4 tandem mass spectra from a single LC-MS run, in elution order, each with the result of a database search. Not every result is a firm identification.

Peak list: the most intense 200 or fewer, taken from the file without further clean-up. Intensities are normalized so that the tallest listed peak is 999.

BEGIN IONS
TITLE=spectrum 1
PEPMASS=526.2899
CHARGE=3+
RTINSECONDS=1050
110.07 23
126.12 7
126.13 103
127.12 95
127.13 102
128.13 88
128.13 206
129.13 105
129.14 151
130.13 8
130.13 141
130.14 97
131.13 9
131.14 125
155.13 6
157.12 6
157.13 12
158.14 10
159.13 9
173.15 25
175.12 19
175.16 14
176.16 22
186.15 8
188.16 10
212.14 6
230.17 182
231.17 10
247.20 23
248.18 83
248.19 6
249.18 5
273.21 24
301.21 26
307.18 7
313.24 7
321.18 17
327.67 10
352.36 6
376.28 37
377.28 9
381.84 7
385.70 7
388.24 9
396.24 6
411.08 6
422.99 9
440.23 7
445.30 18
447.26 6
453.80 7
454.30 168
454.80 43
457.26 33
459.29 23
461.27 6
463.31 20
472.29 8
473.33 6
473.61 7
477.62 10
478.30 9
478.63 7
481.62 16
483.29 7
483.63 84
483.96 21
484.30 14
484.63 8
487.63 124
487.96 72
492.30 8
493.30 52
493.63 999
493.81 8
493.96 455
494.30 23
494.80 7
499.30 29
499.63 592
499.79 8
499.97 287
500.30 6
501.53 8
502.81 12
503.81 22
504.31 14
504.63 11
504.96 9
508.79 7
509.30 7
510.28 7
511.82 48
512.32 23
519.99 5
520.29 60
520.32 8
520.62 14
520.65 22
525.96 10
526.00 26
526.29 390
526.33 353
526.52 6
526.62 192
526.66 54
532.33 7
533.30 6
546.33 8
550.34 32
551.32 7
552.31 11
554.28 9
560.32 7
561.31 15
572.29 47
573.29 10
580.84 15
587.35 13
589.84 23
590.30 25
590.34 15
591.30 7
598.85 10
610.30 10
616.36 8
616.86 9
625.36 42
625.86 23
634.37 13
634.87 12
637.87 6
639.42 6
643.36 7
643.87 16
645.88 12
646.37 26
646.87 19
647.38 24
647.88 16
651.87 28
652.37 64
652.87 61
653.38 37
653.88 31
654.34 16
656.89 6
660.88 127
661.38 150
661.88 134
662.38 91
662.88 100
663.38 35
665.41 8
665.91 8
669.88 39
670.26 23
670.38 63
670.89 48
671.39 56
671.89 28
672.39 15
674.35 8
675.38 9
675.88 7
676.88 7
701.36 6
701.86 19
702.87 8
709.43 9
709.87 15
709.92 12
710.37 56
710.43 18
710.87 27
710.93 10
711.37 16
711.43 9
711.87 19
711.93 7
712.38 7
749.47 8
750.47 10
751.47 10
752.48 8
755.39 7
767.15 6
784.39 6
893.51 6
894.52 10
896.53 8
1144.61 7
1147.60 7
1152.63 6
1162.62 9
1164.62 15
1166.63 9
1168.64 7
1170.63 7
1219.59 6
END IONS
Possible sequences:
1) [TMT6plex]-AS[Phospho]SDK[TMT6plex]SSK[TMT6plex] | weak, 55%
2) [TMT6plex]-ASS[Phospho]DK[TMT6plex]SSK[TMT6plex] | weak, 40%
Identified fragments, assuming the first:
mz,ion
376.28,y1
463.31,y2
550.34,y3
454.30,y4++
511.82,y5++
301.21,b1
670.26,b4
445.30,y2-H2O
532.33,y3-H2O
502.81,y5-H2O++
546.33,y6-H2O++
589.84,y7-H3PO4++
457.26,b3-H3PO4
572.29,b4-H3PO4
508.79,b6-H3PO4++
552.31,b7-H3PO4++
273.21,a1
493.63,parent-H3PO4+++
520.29,parent-H2O+++
526.29,parent+++
560.32,internal SDK[TMT6plex]
230.17,whole tag
126.12,reporter
126.13,reporter
127.12,reporter
127.13,reporter
128.13,reporter
128.13,reporter
129.13,reporter
129.14,reporter
130.13,reporter
130.13,reporter
130.14,reporter
131.13,reporter
131.14,reporter
231.17,whole tag isotope
377.28,y1 isotope
454.80,y4++ isotope
493.96,parent-H3PO4+++ isotope
494.30,parent-H3PO4+++ 2nd isotope
509.30,b6-H3PO4++ isotope
512.32,y5++ isotope
520.62,parent-H2O+++ isotope
526.62,parent+++ isotope
573.29,b4-H3PO4 isotope
590.34,y7-H3PO4++ isotope

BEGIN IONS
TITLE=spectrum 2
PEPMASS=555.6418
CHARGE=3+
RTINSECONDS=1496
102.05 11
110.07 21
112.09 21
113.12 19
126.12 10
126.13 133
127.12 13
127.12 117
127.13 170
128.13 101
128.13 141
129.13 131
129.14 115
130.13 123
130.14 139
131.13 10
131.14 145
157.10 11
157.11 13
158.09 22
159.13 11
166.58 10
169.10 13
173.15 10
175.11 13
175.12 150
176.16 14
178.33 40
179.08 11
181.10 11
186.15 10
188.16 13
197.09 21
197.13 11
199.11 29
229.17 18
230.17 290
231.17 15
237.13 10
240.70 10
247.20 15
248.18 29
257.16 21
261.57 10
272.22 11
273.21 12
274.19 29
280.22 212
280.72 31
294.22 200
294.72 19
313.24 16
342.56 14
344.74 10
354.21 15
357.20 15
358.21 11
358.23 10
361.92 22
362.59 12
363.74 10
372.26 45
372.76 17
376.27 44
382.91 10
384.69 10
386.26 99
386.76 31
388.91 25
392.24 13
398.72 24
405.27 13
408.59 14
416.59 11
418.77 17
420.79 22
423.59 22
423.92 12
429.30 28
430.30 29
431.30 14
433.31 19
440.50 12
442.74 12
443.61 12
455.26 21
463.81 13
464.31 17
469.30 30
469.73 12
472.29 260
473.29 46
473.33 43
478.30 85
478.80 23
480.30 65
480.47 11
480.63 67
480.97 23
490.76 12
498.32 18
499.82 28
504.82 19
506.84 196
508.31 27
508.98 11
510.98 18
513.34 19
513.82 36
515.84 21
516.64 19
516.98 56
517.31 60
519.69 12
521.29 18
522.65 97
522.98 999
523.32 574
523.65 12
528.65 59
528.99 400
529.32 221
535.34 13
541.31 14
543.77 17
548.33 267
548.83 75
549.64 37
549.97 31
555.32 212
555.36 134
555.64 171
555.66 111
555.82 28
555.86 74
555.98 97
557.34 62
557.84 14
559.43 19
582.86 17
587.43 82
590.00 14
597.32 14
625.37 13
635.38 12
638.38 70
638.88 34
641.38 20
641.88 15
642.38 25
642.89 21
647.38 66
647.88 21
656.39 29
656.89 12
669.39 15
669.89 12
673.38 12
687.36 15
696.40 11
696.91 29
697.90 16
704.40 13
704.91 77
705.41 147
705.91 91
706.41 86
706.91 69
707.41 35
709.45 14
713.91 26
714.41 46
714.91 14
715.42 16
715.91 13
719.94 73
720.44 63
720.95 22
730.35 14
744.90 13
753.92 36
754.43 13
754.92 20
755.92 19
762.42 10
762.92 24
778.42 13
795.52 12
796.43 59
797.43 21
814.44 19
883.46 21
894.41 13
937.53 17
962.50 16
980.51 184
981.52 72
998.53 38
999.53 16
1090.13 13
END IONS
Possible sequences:
1) [TMT6plex]-K[TMT6plex]PSPSAS[Phospho]PTVR | strong, 95%
Identified fragments:
mz,ion
175.12,y1
274.19,y2
472.29,y4
894.41,y8
587.43,b1
294.22,b1++
386.26,b3++
478.30,b5++
513.82,b6++
597.32,b7++
157.11,y1-H2O
158.09,y1-NH3
257.16,y2-NH3
455.26,y4-NH3
541.31,y5-H3PO4
796.43,y8-H3PO4
398.72,y8-H3PO4++
883.46,y9-H3PO4
980.51,y10-H3PO4
490.76,y10-H3PO4++
469.30,b5-H2O++
504.82,b6-H2O++
548.33,b7-H3PO4++
647.38,b9-H3PO4++
687.36,b9-H2O++
696.91,b10-H3PO4++
559.43,a1
522.98,parent-H3PO4+++
549.64,parent-H2O+++
555.64,parent+++
181.10,internal PT-H2O
199.11,internal PT
112.09,imm. R-NH3
230.17,whole tag
126.12,reporter
126.13,reporter
127.12,reporter
127.12,reporter
127.13,reporter
128.13,reporter
128.13,reporter
129.13,reporter
129.14,reporter
130.13,reporter
130.14,reporter
131.13,reporter
131.14,reporter
231.17,whole tag isotope
294.72,b1++ isotope
386.76,b3++ isotope
473.29,y4 isotope
478.80,b5++ isotope
523.32,parent-H3PO4+++ isotope
523.65,parent-H3PO4+++ 2nd isotope
548.83,b7-H3PO4++ isotope
549.97,parent-H2O+++ isotope
647.88,b9-H3PO4++ isotope
797.43,y8-H3PO4 isotope
981.52,y10-H3PO4 isotope

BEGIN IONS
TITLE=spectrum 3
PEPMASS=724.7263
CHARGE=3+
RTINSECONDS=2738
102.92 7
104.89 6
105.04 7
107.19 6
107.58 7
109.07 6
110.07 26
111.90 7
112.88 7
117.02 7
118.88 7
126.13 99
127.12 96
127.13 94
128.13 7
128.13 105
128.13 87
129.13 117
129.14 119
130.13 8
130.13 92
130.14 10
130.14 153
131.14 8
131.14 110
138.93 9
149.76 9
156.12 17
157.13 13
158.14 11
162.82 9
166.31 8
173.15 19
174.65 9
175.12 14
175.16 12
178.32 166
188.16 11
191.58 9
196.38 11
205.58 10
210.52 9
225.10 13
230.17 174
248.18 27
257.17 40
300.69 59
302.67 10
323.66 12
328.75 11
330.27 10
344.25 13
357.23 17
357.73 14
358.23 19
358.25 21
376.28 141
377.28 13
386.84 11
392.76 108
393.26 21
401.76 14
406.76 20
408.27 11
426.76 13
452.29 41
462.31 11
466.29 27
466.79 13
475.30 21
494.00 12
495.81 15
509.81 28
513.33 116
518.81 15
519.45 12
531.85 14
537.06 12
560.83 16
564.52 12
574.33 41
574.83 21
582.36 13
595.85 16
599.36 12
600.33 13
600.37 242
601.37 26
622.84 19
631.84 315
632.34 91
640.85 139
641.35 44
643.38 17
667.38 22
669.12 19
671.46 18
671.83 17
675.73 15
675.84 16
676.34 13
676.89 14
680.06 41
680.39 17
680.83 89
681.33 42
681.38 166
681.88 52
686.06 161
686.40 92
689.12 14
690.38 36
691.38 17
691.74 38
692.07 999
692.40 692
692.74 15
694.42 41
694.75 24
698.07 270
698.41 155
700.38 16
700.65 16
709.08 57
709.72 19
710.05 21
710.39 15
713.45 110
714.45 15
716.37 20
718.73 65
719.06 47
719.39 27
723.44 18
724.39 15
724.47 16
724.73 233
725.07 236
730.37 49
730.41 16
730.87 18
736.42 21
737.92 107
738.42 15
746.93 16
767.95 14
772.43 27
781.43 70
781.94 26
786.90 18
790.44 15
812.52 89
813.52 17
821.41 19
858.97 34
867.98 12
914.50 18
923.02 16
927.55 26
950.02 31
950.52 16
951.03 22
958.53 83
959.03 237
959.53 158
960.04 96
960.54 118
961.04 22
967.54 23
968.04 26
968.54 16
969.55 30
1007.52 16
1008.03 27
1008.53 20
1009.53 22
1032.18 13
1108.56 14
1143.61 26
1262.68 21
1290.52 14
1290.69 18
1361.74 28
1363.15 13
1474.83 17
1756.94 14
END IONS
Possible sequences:
1) [TMT6plex]-QK[TMT6plex]S[Phospho]FSEDVISHK[TMT6plex] | strong, 95%
Identified fragments:
mz,ion
376.28,y1
513.33,y2
257.17,y2++
600.37,y3
300.69,y3++
713.45,y4
357.23,y4++
812.52,y5
406.76,y5++
927.55,y6
1143.61,y8
1290.69,y9
358.23,b1
358.25,b2++
680.83,b7++
730.37,b8++
786.90,b9++
582.36,y3-H2O
392.76,b3-H3PO4++
466.29,b4-H3PO4++
509.81,b5-H3PO4++
574.33,b6-H3PO4++
1262.68,b7-H3PO4
631.84,b7-H3PO4++
671.83,b7-H2O++
1361.74,b8-H3PO4
681.38,b8-H3PO4++
1474.83,b9-H3PO4
737.92,b9-H3PO4++
781.43,b10-H3PO4++
821.41,b10-H2O++
692.07,parent-H3PO4+++
718.73,parent-H2O+++
724.73,parent+++
225.10,internal SH
110.07,imm. H
230.17,whole tag
126.13,reporter
127.12,reporter
127.13,reporter
128.13,reporter
128.13,reporter
128.13,reporter
129.13,reporter
129.14,reporter
130.13,reporter
130.13,reporter
130.14,reporter
130.14,reporter
131.14,reporter
131.14,reporter
357.73,y4++ isotope
377.28,y1 isotope
393.26,b3-H3PO4++ isotope
466.79,b4-H3PO4++ isotope
574.83,b6-H3PO4++ isotope
601.37,y3 isotope
632.34,b7-H3PO4++ isotope
681.33,b7++ isotope
681.88,b8-H3PO4++ isotope
692.40,parent-H3PO4+++ isotope
692.74,parent-H3PO4+++ 2nd isotope
714.45,y4 isotope
719.06,parent-H2O+++ isotope
719.39,parent-H2O+++ 2nd isotope
725.07,parent+++ isotope
730.87,b8++ isotope
738.42,b9-H3PO4++ isotope
781.94,b10-H3PO4++ isotope
813.52,y5 isotope

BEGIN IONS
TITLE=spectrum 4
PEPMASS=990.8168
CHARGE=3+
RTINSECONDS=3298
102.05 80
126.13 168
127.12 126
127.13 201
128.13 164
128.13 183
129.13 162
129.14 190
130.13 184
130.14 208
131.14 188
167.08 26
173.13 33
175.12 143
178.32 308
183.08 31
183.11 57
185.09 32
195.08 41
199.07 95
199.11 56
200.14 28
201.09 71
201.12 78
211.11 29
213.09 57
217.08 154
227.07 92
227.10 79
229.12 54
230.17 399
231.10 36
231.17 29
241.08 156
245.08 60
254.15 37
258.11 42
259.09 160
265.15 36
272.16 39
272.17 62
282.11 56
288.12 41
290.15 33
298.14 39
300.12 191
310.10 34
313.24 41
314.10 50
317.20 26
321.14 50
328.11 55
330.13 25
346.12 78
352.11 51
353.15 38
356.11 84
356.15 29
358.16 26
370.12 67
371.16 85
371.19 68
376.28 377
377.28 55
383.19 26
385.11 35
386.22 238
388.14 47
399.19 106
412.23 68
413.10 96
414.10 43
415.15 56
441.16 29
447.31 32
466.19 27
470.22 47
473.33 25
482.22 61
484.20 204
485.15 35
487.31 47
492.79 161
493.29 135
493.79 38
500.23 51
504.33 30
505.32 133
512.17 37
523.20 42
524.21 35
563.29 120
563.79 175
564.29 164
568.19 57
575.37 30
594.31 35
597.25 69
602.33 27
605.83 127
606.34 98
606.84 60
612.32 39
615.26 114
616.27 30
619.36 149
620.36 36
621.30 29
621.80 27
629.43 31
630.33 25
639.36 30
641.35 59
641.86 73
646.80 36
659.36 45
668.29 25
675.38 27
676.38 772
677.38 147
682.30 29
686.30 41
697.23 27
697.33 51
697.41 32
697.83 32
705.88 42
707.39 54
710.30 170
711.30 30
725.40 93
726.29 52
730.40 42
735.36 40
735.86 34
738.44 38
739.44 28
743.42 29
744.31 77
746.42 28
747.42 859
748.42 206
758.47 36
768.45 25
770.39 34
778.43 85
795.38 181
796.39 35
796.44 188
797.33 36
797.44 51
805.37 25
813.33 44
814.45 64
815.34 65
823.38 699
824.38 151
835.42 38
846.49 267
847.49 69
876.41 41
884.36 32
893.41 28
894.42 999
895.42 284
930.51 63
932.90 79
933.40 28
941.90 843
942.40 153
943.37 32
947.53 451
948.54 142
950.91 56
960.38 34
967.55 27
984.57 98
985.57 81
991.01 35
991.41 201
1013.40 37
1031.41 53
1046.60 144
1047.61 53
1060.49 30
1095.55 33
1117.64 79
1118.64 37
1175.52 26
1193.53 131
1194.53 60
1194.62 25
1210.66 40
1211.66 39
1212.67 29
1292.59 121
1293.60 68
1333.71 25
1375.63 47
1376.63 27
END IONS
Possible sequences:
1) [TMT6plex]-SS[Phospho]PEIAPSDVTDESEAVTVAGNEK[TMT6plex] | strong, 85%
2) [TMT6plex]-S[Phospho]SPEIAPSDVTDESEAVTVAGNEK[TMT6plex] | very weak, 10%
Identified fragments, assuming the first:
mz,ion
376.28,y1
505.32,y2
619.36,y3
676.38,y4
747.42,y5
846.49,y6
947.53,y7
1046.60,y8
1117.64,y9
1333.71,y11
317.20,b1
484.20,b2
710.30,b4
823.38,b5
894.42,b6
1193.53,b9
1292.59,b10
487.31,y2-H2O
602.33,y3-NH3
659.36,y4-NH3
730.40,y5-NH3
930.51,y7-NH3
386.22,b2-H3PO4
466.19,b2-H2O
612.32,b4-H3PO4
725.40,b5-H3PO4
805.37,b5-H2O
796.44,b6-H3PO4
876.41,b6-H2O
1060.49,b8-H2O
1095.55,b9-H3PO4
1175.52,b9-H2O
1194.62,b10-H3PO4
1375.63,b11-H2O
682.30,a4
795.38,a5
167.08,internal PS-H2O
173.13,internal VT-CO
183.08,internal EA-H2O
183.11,internal VT-H2O
185.09,internal PS
199.07,internal TD-H2O
199.11,internal PE-CO
201.09,internal EA
201.12,internal VT
217.08,internal TD
227.07,internal DE-H2O
227.10,internal PE
245.08,internal DE
254.15,internal AVT-H2O
272.16,internal AVT
282.11,internal PSD-H2O
288.12,internal SEA
300.12,internal PSD
328.11,internal TDE-H2O
346.12,internal TDE
371.16,internal APSD
399.19,internal PSDV
500.23,internal PSDVT
615.26,internal PSDVTD
102.05,imm. E
230.17,whole tag
126.13,reporter
127.12,reporter
127.13,reporter
128.13,reporter
128.13,reporter
129.13,reporter
129.14,reporter
130.13,reporter
130.14,reporter
131.14,reporter
231.17,whole tag isotope
377.28,y1 isotope
616.27,internal PSDVTD isotope
620.36,y3 isotope
677.38,y4 isotope
711.30,b4 isotope
748.42,y5 isotope
796.39,a5 isotope
797.44,b6-H3PO4 isotope
824.38,b5 isotope
847.49,y6 isotope
895.42,b6 isotope
948.54,y7 isotope
1047.61,y8 isotope
1118.64,y9 isotope
1194.53,b9 isotope
1293.60,b10 isotope
1376.63,b11-H2O isotope

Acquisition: Species: Mus musculus. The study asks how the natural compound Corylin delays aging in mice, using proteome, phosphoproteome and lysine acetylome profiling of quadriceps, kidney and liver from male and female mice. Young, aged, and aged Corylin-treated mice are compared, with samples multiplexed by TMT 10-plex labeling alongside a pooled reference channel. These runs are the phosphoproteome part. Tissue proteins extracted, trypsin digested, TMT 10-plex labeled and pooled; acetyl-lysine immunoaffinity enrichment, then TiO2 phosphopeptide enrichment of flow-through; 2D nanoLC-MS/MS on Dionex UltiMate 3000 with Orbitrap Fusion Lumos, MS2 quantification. Recorded for this sample: strain: C57BL/6J; material: quadriceps muscle; extract: TiO2 phosphopeptide enrichment (acetyl-lysine flow-through); sex: male; mixed groups: young, aged, aged + Corylin, pooled reference. The protease here was trypsin. MS used: Orbitrap Fusion Lumos.